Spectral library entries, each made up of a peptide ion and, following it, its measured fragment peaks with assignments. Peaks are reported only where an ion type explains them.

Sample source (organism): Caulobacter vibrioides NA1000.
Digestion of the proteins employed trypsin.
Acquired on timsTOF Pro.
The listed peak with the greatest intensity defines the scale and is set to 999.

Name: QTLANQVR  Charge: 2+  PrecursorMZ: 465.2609
587.325 <999> (y5); 700.408 <771> (y6); 516.288 <615> (y4);
801.458 <347> (y7); 402.247 <188> (y3); 499.263 <123> (y4-NH3);
570.297 <94> (y5-NH3); 510.267 <68> (b5-H2O); 783.446 <62> (y7-H2O);
385.218 <52> (y3-NH3); 511.251 <51> (b5-NH3); 638.315 <34> (b6-H2O);
755.412 <33> (b7); 314.148 <26> (int ANQ); 656.332 <23> (b6)
Estimated probability: 99%

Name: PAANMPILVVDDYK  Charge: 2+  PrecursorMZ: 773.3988
1545.795 <999> (parent); 1061.586 <400> (y9); 485.215 <335> (b5);
354.175 <208> (b4); 639.294 <183> (y5); 310.173 <103> (y2);
738.368 <96> (y6); 851.446 <70> (y7); 907.506 <66> (b9);
540.224 <56> (y4); 468.186 <36> (b5-NH3); 808.438 <33> (b8);
695.368 <32> (b7); 414.177 <30> (int ANMP); 1192.636 <28> (y10);
565.242 <26> (b6-NH3); 964.528 <26> (y8); 531.300 <24> (y9 2+);
637.393 <22> (int PILVVD); 1043.566 <19> (y9-H2O); 425.203 <19> (y3)
Estimated probability: 99%

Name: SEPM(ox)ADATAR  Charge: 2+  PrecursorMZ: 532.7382
848.393 <999> (y8); 784.394 <237> (y8-CH4SO); 604.304 <201> (y6);
687.339 <110> (y7-CH4SO); 418.241 <68> (y4); 751.339 <66> (y7);
401.214 <11> (y4-NH3); 347.202 <11> (y3)
Estimated probability: 99%

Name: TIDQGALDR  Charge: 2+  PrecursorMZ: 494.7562
774.373 <999> (y7); 531.286 <432> (y5); 659.345 <371> (y6);
642.316 <138> (y6-NH3); 757.345 <86> (y7-NH3); 641.334 <79> (y6-H2O);
403.230 <63> (y3); 474.263 <51> (y4); 386.201 <36> (y3-NH3);
330.164 <30> (b3); 514.263 <28> (y5-NH3); 887.455 <27> (y8);
301.112 <22> (int DQG); 485.751 <19> (parent-H2O 2+); 215.137 <13> (b2);
435.714 <13> (y8-NH3 2+); 273.121 <12> (y2-NH3); 300.154 <11> (int ALD)
Estimated probability: 99%

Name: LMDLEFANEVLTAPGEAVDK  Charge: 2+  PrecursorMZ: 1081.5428
715.361 <999> (y7); 786.398 <443> (y8); 887.446 <334> (y9);
618.312 <236> (y6); 749.354 <216> (b6); 360.158 <164> (b3);
602.284 <119> (b5); 1000.531 <114> (y10); 1100.601 <96> (y11 isotope);
473.240 <91> (b4); 574.287 <74> (a5); 1099.603 <74> (y11);
1162.541 <66> (b10); 1228.632 <51> (y12); 934.422 <48> (b8);
1046.457 <47> (b9-NH3); 820.395 <45> (b7); 768.389 <42> (y8-H2O);
432.237 <39> (y4); 721.353 <39> (a6); 1447.722 <34> (b13);
361.212 <30> (y3)
Estimated probability: 99%